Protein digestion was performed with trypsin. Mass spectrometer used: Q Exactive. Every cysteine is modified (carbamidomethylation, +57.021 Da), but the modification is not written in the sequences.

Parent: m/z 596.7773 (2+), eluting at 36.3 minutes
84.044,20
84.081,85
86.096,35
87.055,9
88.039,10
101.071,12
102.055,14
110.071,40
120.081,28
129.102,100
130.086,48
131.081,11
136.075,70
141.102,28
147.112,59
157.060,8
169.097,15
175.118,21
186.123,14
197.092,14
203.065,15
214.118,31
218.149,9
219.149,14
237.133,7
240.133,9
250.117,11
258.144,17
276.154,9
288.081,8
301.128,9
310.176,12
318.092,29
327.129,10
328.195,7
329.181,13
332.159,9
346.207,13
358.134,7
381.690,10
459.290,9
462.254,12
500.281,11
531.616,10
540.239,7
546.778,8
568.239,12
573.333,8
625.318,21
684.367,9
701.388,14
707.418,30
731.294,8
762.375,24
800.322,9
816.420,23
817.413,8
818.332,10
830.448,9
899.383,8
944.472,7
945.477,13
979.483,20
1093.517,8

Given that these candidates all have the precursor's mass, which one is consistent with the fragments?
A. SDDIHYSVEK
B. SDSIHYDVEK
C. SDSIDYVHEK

SDDIHYSVEK, listed as A. The number of matched b and y ions is 11 for A, 5 for B and 3 for C.

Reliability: 99%
Fragment annotation: 84.044 imm(E-18), 84.081 imm(K-17), 86.096 imm(L/I), 88.039 imm(D), 102.055 imm(E), 110.071 imm(H), 129.102 y1-18, 130.086 y1-17, 136.075 imm(Y), 147.112 y1, 203.065 b2, 258.144 y2-18, 276.154 y2, 318.092 b3, 381.690 y6^2, 462.254 y4, 540.239 a5, 568.239 b5, 625.318 y5, 731.294 b6, 762.375 y6, 800.322 b7-18, 818.332 b7, 899.383 b8-18
Apparently also in the isolation window: VNYDQNIQAK (2+, m/z 596.80): 214.118 b2, 218.149 y2, 346.207 y3, 459.290 y4, 573.333 y5, 701.388 y6, 816.420 y7, 979.483 y8, 1093.517 y9